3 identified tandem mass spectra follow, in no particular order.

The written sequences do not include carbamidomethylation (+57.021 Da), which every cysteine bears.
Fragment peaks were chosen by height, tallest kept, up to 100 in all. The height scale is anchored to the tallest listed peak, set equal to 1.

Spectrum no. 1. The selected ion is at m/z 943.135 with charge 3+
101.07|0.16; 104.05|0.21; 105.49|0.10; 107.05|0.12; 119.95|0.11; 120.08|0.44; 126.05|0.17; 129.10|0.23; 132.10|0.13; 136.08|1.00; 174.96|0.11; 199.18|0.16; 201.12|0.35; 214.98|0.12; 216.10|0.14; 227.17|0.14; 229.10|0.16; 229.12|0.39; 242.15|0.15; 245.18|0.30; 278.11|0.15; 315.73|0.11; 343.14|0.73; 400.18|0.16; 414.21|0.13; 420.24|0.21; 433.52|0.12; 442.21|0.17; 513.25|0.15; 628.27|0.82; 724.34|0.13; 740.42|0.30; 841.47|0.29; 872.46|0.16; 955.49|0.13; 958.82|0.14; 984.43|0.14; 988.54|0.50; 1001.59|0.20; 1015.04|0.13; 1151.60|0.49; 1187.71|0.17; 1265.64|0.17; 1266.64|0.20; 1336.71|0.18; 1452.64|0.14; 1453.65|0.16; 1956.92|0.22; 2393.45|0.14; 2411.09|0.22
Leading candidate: ILRDIETFYNTTVEEMPMNVADLI
Posterior probability: 90%
Other contenders: nothing close
Assigned peaks: 104.05: imm M, 120.08: imm F, 132.10: y1, 136.08: imm Y, 199.18: a2, 227.17: b2, 245.18: y2, 343.14: PMN internal, 400.18: NVAD internal, 442.21: PMNV internal, 513.25: PMNVA internal, 628.27: PMNVAD internal, 740.42: b6, 841.47: b7, 872.46: y8, 988.54: b8, 1151.60: b9, 1265.64: b10, 1266.64: b10 13C

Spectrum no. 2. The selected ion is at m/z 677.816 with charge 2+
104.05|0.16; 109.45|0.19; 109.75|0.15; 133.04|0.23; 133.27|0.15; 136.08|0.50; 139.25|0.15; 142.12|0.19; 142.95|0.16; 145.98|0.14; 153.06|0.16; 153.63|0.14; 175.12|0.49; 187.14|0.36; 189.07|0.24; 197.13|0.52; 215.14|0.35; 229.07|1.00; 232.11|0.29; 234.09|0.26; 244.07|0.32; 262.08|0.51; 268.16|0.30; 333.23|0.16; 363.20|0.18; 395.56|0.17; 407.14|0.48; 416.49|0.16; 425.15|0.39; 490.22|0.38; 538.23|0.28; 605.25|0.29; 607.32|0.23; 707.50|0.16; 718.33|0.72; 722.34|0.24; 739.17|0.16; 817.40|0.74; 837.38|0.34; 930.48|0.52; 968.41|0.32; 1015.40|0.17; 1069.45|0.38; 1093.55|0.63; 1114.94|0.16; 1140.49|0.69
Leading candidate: CTYLVLDEADR
Posterior probability: 98%
Other contenders: nothing close
Assigned peaks: 133.04: a1, 136.08: imm Y, 175.12: y1, 234.09: a2, 244.07: b2-H2O, 262.08: b2, 407.14: b3-H2O, 425.15: b3, 490.22: y4, 538.23: b4, 605.25: y5, 718.33: y6, 817.40: y7, 930.48: y8, 1093.55: y9

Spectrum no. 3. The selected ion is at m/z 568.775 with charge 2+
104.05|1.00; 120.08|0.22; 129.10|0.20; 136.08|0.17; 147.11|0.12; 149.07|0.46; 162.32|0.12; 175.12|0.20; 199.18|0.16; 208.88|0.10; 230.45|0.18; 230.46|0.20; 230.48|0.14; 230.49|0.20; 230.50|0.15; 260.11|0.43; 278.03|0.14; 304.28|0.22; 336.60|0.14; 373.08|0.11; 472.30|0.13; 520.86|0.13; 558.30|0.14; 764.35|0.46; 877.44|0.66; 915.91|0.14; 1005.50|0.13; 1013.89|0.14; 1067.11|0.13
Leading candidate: MQLSEIMER
Posterior probability: 85%
Other contenders: nothing close
Assigned peaks: 104.05: imm M, 175.12: y1, 260.11: b2, 764.35: y6, 877.44: y7, 1005.50: y8

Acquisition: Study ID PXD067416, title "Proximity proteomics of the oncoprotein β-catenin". Organism: Homo sapiens. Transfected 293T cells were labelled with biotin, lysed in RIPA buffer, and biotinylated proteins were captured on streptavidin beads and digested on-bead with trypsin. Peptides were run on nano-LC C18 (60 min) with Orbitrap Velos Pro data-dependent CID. Digestion of the proteins employed trypsin. These are HCD spectra acquired on LTQ Orbitrap Velos.